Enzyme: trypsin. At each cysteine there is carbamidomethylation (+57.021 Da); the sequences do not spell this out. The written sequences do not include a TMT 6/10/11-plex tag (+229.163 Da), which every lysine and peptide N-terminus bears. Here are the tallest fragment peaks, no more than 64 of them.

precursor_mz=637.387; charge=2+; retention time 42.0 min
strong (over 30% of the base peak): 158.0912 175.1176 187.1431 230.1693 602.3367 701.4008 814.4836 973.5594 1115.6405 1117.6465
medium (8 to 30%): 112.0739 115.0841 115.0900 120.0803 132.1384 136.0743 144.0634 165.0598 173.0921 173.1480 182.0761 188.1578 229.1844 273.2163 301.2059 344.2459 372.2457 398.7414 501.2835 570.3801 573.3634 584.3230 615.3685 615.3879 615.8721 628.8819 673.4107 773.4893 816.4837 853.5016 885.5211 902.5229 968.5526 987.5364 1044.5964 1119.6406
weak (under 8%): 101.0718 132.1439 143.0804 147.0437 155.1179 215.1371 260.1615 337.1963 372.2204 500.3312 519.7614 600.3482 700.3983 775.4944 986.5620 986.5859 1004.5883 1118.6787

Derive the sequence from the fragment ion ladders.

The precursor, m/z 637.387 with charge state 2+, has neutral mass 1272.759 Da.

With water plus a proton (19.018) as the starting point, the y ladder from the C-terminus reads:
y1 175.1176: +156.0998 = R
y 573.3634: +398.2458 = an unresolved gap
y 773.4893: +200.1259 = a gap that may be L/I + S, or T + V (this step gives no order)
y 902.5229: +129.0336 = E
y 973.5594: +71.0365 = A
From the last y ion to the whole peptide (MH+): 300.21 = A with the terminal +229.16

b series (read from the N-terminus; start 1.007, a proton):
b1 301.2059: +300.1986 = A with the terminal +229.16
b2 372.2457: +71.0398 = A
b3 501.2835: +129.0378 = E
b4 602.3367: +101.0532 = T
b5 701.4008: +99.0641 = V
b6 814.4836: +113.0828 = L/I
b7 885.5211: +71.0375 = A
b8 986.5620: +101.0409 = T
From the final b ion to the whole peptide (MH+ minus water): 269.19 = a gap that may be L/I + R (this step gives no order)

From b 986.5620, y 175.1176 and the neutral mass: 113.09 = L/I

Answer: the peptide is AAETVLATLR, with calculated mass 1272.760 Da. These steps cannot tell L from I.

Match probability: 99%
Ion assignments:
m/z 175.12: y_1
m/z 573.36: y_5
m/z 773.49: y_7
m/z 902.52: y_8
m/z 973.56: y_9
m/z 301.21: b_1
m/z 372.25: b_2
m/z 501.28: b_3
m/z 602.34: b_4
m/z 701.40: b_5
m/z 814.48: b_6
m/z 885.52: b_7
m/z 986.56: b_8
m/z 158.09: y_1-NH3
m/z 372.22: y_3-NH3
m/z 584.32: b_4-H2O
m/z 968.55: b_8-H2O
m/z 273.22: a_1
m/z 344.25: a_2
m/z 628.88: prec-NH3^2+
m/z 173.09: internal-AT
m/z 187.14: internal-TL-CO
m/z 215.14: internal-TL
m/z 230.17: cleaved tag